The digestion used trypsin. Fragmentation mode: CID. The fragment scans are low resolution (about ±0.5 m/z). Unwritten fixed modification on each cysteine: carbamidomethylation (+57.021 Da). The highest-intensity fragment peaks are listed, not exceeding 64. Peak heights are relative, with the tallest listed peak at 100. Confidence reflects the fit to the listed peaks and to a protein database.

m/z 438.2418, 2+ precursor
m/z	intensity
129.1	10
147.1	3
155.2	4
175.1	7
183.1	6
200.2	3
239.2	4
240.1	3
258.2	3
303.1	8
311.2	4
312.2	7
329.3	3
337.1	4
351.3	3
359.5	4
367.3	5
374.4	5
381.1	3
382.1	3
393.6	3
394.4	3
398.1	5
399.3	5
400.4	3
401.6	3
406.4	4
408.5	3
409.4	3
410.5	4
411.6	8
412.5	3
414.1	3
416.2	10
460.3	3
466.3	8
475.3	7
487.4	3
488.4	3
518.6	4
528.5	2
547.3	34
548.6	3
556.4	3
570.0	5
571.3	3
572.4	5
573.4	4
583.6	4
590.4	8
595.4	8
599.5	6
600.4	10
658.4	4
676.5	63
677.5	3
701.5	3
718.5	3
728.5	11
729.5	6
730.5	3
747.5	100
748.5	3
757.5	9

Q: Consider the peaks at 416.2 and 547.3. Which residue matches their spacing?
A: For a gap of 131.1, the match is methionine (M), with residue mass 131.0.

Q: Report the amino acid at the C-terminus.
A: It is arginine (R).

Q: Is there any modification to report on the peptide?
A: None.

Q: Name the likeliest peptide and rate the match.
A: KAEMLQR - almost certain, 99%

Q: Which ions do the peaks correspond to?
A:
y1 175.1
b2-NH3 183.1
b2 200.2
y2 303.1
b3-H2O 311.2
b3-NH3 312.2
b3 329.3
y3 416.2
b4 460.3
y4 547.3
b5-NH3 556.4
y5-H2O 658.4
y5 676.5
y5 iso1 677.5
b6 701.5
y6 747.5
y6 iso1 748.5

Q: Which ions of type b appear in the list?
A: b2, b3, b4 and b6.